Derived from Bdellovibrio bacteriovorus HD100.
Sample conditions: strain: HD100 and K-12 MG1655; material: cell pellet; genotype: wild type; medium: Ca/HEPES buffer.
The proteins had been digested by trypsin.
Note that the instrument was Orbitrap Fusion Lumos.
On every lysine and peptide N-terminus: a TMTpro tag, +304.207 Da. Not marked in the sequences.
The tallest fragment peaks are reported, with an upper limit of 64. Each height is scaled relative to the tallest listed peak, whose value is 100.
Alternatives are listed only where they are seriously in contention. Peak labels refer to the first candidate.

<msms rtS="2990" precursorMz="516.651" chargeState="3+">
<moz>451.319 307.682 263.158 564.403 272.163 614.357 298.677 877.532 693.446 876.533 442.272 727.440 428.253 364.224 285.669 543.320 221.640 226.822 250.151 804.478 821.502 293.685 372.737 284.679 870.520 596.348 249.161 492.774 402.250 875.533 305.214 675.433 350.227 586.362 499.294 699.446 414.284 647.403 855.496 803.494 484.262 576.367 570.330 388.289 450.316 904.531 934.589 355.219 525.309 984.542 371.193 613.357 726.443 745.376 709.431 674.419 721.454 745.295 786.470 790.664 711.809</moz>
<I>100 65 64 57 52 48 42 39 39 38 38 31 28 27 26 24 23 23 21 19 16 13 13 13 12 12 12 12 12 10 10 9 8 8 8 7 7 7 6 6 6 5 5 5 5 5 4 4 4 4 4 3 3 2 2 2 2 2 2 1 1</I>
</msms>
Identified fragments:
451.32,y1 +K
564.40,y2 +I
693.45,y3 +E
821.50,y4 +Q
934.59,y5 +L
442.27,b1 +H
221.64,b1^2
543.32,b2 +T
272.16,b2^2
614.36,b3 +A
307.68,b3^2
727.44,b4 +L
364.22,b4^2
855.50,b5 +Q
428.25,b5^2
984.54,b6 +E
492.77,b6^2
675.43,y3-H2O
803.49,y4-H2O
804.48,y4-NH3
402.25,y4-H2O^2
525.31,b2-H2O
263.16,b2-H2O^2
596.35,b3-H2O
298.68,b3-H2O^2
709.43,b4-H2O
355.22,b4-H2O^2
484.26,b6-NH3^2
586.36,a3
699.45,a4
371.19,internal-LQE
305.21,tag ion
Suggested sequence: HTALQEIK 99%
Modified residues: only the fixed ones
Formula: C57[13C]14H120N14[15N]4O19
Calculated mass: 1546.9328 Da
Matched intensity: 73%
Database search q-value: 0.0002
Source protein: Endonuclease MutS2 (mutS, Q6MNH7)
Location: 590-597
Order taken from the database: none